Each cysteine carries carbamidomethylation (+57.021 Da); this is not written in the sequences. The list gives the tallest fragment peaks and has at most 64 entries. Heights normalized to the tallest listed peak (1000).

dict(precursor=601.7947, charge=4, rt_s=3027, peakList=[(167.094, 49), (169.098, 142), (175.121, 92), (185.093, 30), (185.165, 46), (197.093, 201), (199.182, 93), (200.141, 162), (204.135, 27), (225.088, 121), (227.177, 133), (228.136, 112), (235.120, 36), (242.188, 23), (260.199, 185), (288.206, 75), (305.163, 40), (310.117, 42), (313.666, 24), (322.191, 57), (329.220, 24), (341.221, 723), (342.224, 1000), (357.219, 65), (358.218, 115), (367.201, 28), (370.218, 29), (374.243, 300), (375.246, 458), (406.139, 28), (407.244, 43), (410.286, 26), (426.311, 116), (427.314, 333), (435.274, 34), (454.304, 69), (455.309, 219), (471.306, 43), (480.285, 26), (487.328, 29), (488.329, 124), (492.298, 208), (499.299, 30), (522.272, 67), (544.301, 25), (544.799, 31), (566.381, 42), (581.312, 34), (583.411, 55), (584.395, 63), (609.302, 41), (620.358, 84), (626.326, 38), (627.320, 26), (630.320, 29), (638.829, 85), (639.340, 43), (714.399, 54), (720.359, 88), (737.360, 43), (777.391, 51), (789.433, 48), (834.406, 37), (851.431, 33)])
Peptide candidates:
#1 [Carbamyl]-IIHDSQNNYDREQQQGLFR [probable]
Elemental formula: C101H154N34O35; Bonds covered: 13 of 18; Taxon: Bombyx mori; Order not shown by the fragments: I1-H3, R11-Q14
Peaks accounted for:
y1+	175.121
a2+	242.188
y2-NH3+	305.163
y2+	322.191
b3+	407.244
y3+	435.274
y4+	492.298
b4+	522.272
y9++	581.312
b5+	609.302
y5+	620.358
y10-NH3++	630.320
y10++	638.829
y11++	720.359
b6+	737.360
y12++	777.391
y13++	834.406

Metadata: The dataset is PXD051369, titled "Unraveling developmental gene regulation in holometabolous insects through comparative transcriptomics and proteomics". The sample originates from Bombyx mori. Conditions of this sample: material: whole animal; time: egg, freshly laid (white); stage: egg. Digestion was done with trypsin. Acquisition details: instrument Orbitrap Exploris 480, fragmentation HCD.